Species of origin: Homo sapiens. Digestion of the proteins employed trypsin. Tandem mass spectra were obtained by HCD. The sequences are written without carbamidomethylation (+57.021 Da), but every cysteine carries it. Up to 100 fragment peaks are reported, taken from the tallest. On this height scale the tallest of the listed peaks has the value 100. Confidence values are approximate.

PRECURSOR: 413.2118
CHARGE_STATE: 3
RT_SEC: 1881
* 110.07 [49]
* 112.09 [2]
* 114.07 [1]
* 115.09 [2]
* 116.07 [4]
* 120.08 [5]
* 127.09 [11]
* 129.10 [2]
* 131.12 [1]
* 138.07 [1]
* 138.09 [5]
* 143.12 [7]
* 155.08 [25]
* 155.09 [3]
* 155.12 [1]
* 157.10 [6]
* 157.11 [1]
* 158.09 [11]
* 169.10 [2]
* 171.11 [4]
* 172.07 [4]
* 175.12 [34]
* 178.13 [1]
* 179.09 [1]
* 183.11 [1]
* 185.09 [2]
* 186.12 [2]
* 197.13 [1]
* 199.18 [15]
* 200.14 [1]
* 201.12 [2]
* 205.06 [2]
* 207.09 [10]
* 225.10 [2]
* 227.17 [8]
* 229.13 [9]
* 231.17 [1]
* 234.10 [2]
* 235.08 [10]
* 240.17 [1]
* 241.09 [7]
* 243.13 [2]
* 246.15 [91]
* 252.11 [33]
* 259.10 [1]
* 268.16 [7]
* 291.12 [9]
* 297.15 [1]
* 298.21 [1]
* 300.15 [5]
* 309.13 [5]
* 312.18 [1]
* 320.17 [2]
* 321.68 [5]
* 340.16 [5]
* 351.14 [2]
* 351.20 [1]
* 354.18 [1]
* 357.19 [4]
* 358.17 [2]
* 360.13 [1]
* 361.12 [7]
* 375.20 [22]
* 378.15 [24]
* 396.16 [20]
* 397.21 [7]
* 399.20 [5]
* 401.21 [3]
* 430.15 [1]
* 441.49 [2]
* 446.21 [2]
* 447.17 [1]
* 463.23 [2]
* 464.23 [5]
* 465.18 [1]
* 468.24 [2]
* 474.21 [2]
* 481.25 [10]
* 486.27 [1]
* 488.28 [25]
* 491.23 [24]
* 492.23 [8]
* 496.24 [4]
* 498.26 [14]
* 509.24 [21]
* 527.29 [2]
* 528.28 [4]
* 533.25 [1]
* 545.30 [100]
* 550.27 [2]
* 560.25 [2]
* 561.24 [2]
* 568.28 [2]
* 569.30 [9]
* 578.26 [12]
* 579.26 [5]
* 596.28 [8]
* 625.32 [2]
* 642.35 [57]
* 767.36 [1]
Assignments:
y1 +R: 175.12
y2 +A: 246.15
y3 +E: 375.20
y4 +L: 488.28
y5 +G: 545.30
y6 +P: 642.35
y6^2: 321.68
b2 +HN: 252.11
b3 +G: 309.13
b4 +S: 396.16
b5 +L: 509.24
b6 +S: 596.28
y1-H2O: 157.11
y1-NH3: 158.09
y2-NH3: 229.13
y3-H2O: 357.19
y3-NH3: 358.17
y5-H2O: 527.29
y5-NH3: 528.28
b2-H2O: 234.10
b2-NH3: 235.08
b3-H2O: 291.12
b4-H2O: 378.15
b5-H2O: 491.23
b6-H2O: 578.26
a5: 481.25
a6: 568.28
internal PG-CO: 127.09
internal GL-CO: 143.12
internal PG: 155.08
internal SP-CO: 157.10
internal GL: 171.11
internal NG: 172.07
internal SL-H2O: 183.11
internal SP: 185.09
internal SL: 201.12
internal NGS-H2O: 241.09
internal LE: 243.13
internal NGS: 259.10
internal PGL: 268.16
internal GLE: 300.15
internal PGLE: 397.21
internal PGLEA: 468.24
H immonium: 110.07
R-NH3 immonium: 112.09
Sequence: HNGSLSPGLEAR, confident
PTMs: none
Elemental formula: C51H84N18O18
Monoisotopic mass: 1236.6211 Da
Explained intensity: 80%
Bonds covered: 10 of 11
From protein: 182 kDa tankyrase-1-binding protein (TNKS1BP1, Q9C0C2)
Protein positions: 1380-1391
Precursor neutral mass: 1236.614 Da
Residues the ladder does not order: H1-N2